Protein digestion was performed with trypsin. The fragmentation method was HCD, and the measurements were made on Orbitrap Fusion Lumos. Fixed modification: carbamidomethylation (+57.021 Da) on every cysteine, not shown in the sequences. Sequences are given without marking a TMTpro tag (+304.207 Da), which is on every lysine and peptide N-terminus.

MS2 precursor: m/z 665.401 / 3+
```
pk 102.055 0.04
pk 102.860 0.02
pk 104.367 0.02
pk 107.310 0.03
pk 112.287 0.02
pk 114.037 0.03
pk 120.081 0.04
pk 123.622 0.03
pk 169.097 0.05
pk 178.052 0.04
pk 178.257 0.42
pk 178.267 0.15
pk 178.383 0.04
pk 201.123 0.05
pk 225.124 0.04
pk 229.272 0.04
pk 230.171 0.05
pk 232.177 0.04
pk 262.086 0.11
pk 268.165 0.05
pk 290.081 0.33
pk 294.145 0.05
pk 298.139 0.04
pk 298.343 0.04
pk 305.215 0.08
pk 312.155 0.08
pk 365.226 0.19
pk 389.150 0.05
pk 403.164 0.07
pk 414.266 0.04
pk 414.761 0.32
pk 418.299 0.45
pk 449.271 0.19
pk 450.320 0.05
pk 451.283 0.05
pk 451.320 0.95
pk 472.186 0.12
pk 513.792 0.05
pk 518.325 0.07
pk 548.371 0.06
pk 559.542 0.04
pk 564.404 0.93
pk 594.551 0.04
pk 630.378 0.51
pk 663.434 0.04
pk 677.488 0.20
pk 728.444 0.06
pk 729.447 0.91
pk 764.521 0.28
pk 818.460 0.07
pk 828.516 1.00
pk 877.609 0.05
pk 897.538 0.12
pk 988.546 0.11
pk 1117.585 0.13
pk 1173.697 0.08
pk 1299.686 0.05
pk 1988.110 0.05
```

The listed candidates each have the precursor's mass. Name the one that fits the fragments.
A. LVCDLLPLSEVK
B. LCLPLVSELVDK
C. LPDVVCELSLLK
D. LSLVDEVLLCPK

Option C: LPDVVCELSLLK.

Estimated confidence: secure, 99%
Fragment annotation: 102.055: imm E, 201.123: int LS, 262.086: int CE-CO, 290.081: int CE, 305.215: tag ion, 312.155: int PDV, 389.150: int VCE, 403.164: int CEL, 418.299: b1, 451.320: y1, 564.404: y2, 630.378: b3, 677.488: y3, 729.447: b4, 764.521: y4, 828.516: b5, 877.609: y5, 988.546: b6, 1117.585: b7, 1299.686: b9-H2O